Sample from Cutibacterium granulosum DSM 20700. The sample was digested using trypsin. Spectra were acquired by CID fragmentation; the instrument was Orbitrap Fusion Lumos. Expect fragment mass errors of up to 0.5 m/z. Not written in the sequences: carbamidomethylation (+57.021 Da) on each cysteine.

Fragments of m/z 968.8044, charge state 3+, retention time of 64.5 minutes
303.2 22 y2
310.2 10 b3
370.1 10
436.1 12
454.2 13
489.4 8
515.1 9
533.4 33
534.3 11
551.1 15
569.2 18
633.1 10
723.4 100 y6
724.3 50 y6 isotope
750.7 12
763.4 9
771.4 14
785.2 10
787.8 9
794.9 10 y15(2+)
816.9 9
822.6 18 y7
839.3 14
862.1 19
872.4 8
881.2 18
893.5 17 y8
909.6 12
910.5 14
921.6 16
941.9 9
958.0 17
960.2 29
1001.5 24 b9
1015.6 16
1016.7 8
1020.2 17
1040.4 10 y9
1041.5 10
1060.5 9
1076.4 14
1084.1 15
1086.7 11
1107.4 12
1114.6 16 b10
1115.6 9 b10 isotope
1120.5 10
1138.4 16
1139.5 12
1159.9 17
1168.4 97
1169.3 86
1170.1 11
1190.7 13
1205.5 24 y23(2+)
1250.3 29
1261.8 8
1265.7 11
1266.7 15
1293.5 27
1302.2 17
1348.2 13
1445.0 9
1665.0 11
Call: IPVWAGDYVLSDYGTGAVM(ox)AVPAHDQR
Estimated confidence: fairly high, 90%
Error: +0.0 ppm
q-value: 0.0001
Protein match: Leucine--tRNA ligase (leuS, U1EW46)
Residues the ladder does not order: I1-V3, A5-V9, S11-D12, Y13-V18, P22-D25, Q26-R27